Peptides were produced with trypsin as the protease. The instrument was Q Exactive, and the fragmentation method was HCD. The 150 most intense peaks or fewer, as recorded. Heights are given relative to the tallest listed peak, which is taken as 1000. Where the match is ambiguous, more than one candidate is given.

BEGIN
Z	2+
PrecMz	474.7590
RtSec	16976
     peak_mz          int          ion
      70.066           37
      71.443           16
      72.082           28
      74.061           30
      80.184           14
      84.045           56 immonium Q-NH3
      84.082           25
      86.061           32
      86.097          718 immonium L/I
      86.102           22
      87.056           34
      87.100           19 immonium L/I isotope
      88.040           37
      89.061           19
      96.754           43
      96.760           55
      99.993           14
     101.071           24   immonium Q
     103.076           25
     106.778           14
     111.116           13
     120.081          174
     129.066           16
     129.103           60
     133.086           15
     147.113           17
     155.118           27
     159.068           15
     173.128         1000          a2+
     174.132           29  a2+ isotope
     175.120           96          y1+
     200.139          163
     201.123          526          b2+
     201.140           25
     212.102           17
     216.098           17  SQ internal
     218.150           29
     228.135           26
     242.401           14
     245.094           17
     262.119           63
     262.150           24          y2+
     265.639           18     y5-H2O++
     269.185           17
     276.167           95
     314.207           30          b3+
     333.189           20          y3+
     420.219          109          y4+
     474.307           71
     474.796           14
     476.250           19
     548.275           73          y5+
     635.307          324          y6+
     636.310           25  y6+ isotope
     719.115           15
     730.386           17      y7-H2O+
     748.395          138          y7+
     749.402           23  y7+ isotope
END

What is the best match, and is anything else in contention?
  SLLSQSASR (confident, 99%)

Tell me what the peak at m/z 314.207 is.
Ion: b3+. m/z: 314.207. Corresponds to the first 3 residues (SLL), charge 1+.

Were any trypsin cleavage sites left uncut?
Missed sites: 0.

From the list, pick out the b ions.
b2 and b3.

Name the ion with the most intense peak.
Assignment for m/z 173.128: a2+, i.e. the first 2 residues (SL), charge 1+, minus CO.